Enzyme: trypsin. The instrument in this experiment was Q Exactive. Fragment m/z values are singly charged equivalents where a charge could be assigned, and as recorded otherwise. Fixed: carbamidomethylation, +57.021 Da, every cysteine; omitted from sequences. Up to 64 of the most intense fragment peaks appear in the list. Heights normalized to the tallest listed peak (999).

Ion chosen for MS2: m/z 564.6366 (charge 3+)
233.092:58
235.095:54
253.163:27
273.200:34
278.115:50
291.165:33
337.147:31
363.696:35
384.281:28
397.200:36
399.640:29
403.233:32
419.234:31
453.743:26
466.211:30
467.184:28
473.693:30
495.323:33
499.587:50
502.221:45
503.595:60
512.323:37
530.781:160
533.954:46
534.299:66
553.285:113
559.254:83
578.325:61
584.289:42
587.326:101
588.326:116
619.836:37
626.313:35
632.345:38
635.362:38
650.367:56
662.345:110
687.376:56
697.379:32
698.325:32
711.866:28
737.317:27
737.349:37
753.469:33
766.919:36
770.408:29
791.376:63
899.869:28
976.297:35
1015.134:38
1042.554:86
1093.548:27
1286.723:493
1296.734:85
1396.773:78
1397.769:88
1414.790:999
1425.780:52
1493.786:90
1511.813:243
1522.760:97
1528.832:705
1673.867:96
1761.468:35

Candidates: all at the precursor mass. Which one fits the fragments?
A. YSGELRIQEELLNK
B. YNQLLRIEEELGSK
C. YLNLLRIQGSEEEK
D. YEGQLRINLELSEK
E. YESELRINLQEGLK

Answer: B (YNQLLRIEEELGSK). Matching b and y ions: 1 for A, 10 for B, 1 for C, 1 for D and 1 for E.

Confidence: 0.99
Peak labels: 278.115 -> b2 | 291.165 -> y3 | 502.221 -> b4-NH3 | 530.781 -> y9^2 | 578.325 -> y10-H2O^2 | 587.326 -> y10^2 | 632.345 -> b5 | 635.362 -> y11-NH3^2 | 662.345 -> y6 | 791.376 -> y7 | 1042.554 -> y9-H2O | 1286.723 -> y11 | 1396.773 -> y12-H2O | 1397.769 -> y12-NH3 | 1414.790 -> y12 | 1511.813 -> y13-NH3 | 1528.832 -> y13